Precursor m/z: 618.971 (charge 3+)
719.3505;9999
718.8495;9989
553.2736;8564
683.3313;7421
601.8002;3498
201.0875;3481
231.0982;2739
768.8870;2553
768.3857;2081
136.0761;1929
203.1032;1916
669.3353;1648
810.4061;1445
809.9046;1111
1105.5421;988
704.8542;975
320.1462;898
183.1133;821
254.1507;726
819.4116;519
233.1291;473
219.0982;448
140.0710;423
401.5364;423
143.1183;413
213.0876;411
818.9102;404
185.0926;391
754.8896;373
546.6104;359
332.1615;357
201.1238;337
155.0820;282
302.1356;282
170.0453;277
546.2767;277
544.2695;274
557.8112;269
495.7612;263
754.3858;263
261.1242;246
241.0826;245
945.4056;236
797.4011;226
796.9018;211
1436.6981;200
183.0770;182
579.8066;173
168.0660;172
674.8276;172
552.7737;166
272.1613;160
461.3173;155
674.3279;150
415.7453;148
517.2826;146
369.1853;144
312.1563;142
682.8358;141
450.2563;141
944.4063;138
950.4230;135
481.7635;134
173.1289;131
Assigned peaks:
y2: 219.0982
y3: 320.1462
b1: 461.3173
b5²⁺: 415.7453
b6²⁺: 495.7612
b7: 1105.5421
b7²⁺: 553.2736
b8²⁺: 601.8002
b9²⁺: 683.3313
b10: 1436.6981
b10²⁺: 718.8495
b11²⁺: 768.3857
b12²⁺: 818.9102
y2-H2O: 201.0875
y3-H2O: 302.1356
b7-H2O²⁺: 544.2695
b9-H2O²⁺: 674.3279
b12-H2O²⁺: 809.9046
internal VT-CO: 173.1289
internal VT-H2O: 183.1133
internal PS: 185.0926
internal VT: 201.1238
internal TE-CO: 203.1032
internal DP: 213.0876
internal TE: 231.0982
internal PY-CO: 233.1291
internal AVT-H2O: 254.1507
internal PY: 261.1242
internal AVT: 272.1613
internal PYA: 332.1615
imm. Y: 136.0761
b9-H2O²⁺ M+1: 674.8276
b10²⁺ M+1: 719.3505
b11²⁺ M+1: 768.8870
b12-H2O²⁺ M+1: 810.4061
b12²⁺ M+1: 819.4116
Likeliest peptide: (+304.21)-RPSANC(+57.02)DPYAVTEA (prob. 0.99)
Monoisotopic mass: 1853.8903 Da | Cleavages seen: 9 of 13 | Precursor neutral mass: 1853.891 Da | Cleavage: one end was not made by the enzyme | Residues whose order the peaks leave open: P2-N5, E13-A14

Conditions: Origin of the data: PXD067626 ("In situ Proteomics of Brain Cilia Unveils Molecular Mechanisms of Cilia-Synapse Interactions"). Sample: Mus musculus. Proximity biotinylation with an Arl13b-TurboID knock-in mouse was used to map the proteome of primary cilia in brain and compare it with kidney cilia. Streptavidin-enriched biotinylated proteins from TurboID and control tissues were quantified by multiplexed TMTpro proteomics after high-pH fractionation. Conditions of this sample: extract: streptavidin-enriched biotinylated proteins; fraction: fraction 2. The protease here was trypsin. How were the ions fragmented? By HCD.